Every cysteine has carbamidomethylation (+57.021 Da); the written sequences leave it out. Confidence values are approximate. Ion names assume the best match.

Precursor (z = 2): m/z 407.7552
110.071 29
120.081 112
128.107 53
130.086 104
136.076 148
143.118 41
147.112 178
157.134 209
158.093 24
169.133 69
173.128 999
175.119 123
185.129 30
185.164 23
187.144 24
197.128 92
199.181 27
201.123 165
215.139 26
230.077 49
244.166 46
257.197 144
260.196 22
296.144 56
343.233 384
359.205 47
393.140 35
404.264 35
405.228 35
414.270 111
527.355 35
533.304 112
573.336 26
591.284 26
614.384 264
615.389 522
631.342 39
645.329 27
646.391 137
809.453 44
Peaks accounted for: 130.086 -> y1-NH3+; 147.112 -> y1+; 157.134 -> internal LA-CO; 169.133 -> internal PV-CO; 173.128 -> a2+; 185.129 -> internal LA; 197.128 -> internal PV; 201.123 -> b2+; 343.233 -> y3+; 414.270 -> y4+; 527.355 -> y5+; 614.384 -> y6+
Possible sequences:
#1 SLSLAPVK (confident)
Modifications: none
Monoisotopic mass: 813.4960 Da
Mass error: -0.2 ppm
Cleavages seen: 5 of 7
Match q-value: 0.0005
Neutral mass: 813.496 Da

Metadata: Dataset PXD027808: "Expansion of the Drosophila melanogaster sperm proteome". Organism: Drosophila melanogaster. Proteomic analysis of sperm isolated from seminal vesicles of Drosophila melanogaster males to expand the sperm proteome. Sperm came from 7-day-old virgin and mated males, about 300 males pooled per replicate, with two biological replicates per condition planned. Sperm in LDS buffer with reducing agent, 1D SDS-PAGE, in-gel trypsin digestion; nano C18 EASY-spray column, 120 min acetonitrile gradient; Q Exactive, data-dependent Top 20 MS/MS. Sample conditions: strain: w1118; material: sperm from seminal vesicles; time: 7 days old; medium: cornmeal medium. For digestion, trypsin was used. Note that the instrument was Q Exactive.